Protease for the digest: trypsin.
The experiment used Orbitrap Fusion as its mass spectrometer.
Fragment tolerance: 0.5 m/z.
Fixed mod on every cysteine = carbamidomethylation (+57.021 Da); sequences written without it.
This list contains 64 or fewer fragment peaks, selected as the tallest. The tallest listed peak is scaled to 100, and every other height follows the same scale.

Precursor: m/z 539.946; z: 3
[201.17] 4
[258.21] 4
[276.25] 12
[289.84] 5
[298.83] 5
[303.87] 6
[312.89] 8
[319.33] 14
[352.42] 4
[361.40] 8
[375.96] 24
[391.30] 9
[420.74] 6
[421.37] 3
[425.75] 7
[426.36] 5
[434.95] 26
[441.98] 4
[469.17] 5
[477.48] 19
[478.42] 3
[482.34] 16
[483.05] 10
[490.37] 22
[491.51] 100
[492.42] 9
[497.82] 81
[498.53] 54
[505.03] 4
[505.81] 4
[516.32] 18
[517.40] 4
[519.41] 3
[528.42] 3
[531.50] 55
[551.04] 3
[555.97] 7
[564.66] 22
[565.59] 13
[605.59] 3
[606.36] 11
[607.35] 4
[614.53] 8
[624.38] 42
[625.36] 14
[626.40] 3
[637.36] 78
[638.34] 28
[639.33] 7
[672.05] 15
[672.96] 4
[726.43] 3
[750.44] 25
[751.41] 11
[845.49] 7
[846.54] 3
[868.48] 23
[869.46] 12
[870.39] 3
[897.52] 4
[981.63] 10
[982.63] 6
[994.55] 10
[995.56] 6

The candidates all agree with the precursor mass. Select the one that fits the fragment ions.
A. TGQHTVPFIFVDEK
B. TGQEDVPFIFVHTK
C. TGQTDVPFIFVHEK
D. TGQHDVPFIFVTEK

TGQHTVPFIFVDEK, listed as A. b and y ions matched to peaks: 20 for A, 1 for B, 3 for C and 8 for D.

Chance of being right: 99%
Annotation: 258.21: y2-H2O | 276.25: y2 | 319.33: y5^2+ | 361.40: b7^2+ | 375.96: y6^2+ | 391.30: y3 | 434.95: b8^2+ | 482.34: b9-H2O^2+ | 490.37: y4 | 491.51: b9^2+ | 497.82: y8^2+ | 564.66: b10^2+ | 606.36: b6-H2O | 614.53: b11^2+ | 624.38: b6 | 625.36: b6 iso1 | 637.36: y5 | 638.34: y5 iso1 | 672.05: b12^2+ | 750.44: y6 | 751.41: y6 iso1 | 868.48: b8 | 869.46: b8 iso1 | 897.52: y7 | 981.63: b9 | 982.63: b9 iso1 | 994.55: y8 | 995.56: y8 iso1